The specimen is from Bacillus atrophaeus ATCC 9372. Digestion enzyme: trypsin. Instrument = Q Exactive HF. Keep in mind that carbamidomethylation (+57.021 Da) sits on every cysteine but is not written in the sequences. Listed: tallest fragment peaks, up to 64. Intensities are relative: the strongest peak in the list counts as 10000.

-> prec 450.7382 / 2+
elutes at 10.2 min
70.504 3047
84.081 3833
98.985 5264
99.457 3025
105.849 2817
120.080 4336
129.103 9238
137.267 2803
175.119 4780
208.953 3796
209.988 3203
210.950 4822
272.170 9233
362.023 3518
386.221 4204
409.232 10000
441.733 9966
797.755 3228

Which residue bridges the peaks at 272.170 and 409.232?
Gap: 137.062 | Match: histidine (H) | Residue mass: 137.059

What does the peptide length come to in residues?
It has 7 residues.

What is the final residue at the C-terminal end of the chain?
Arginine, symbol R.

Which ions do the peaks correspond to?
y1 +R = 175.119 | y2 +P = 272.170 | y3 +H = 409.232 | y6 2+ +SFK = 386.221 | parent-H2O 2+ = 441.733 | immonium K-NH3 = 84.081 | immonium F = 120.080

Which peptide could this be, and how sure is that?
ESFKHPR
Est. probability: 98%